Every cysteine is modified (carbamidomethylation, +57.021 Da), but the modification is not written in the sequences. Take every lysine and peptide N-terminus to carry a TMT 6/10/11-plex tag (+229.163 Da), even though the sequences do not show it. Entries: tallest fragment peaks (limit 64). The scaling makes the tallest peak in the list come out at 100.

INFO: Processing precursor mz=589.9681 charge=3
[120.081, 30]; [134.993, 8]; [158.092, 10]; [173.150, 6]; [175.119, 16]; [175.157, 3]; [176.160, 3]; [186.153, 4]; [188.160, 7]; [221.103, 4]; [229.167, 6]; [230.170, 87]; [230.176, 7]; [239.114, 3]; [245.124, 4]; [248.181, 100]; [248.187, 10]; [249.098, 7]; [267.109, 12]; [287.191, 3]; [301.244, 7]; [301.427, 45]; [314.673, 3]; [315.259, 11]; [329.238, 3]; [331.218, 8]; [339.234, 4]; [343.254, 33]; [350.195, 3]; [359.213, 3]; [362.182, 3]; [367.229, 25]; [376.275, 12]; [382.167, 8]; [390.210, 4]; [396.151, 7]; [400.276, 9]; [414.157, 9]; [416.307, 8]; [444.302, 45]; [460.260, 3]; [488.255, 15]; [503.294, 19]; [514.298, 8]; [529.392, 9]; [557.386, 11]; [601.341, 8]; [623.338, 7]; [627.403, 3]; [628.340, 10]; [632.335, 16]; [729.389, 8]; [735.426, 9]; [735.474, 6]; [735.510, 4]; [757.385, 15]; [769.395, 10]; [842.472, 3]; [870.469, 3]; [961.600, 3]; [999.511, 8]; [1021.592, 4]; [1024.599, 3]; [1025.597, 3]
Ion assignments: 175.119 (y1); 390.210 (y3); 503.294 (y4); 632.335 (y5); 769.395 (y6); 367.229 (b1); 514.298 (b2); 628.340 (b3); 314.673 (b3++); 757.385 (b4); 870.469 (b5); 999.511 (b6); 158.092 (y1-NH3); 245.124 (y2-NH3); 339.234 (a1); 729.389 (a4); 842.472 (a5); 396.151 (int(EHE)); 120.081 (imm(F)); 230.170 (whole tag)
Sequence: HFNELEHELQSR
Confidence in the match: very likely
Competing matches: nothing close
Modifications: only the fixed ones | Elemental formula: C74[13C]4H119N22[15N]O24 | Calculated monoisotopic mass: 1766.8903 Da | Explained intensity: 38% | Cleavages seen: 10 of 11 | From protein: Autophagy-related protein 9A (Atg9a, Q68FE2) | Species: Mus musculus | Measured neutral mass: 1766.882 Da | Order not shown by the fragments: Q10-S11

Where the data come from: The sample analysed here came from Mus musculus. Sample details: run type: fraction series; material: hippocampus; time: 12 months of age; extract: RIPA-insoluble fraction (8 M urea, 2% SDS); tmt mix: wild type and N40K transgenic; fraction: 30. Peptides were produced with trypsin as the protease. MS instrument: Q Exactive HF | fragmentation: HCD.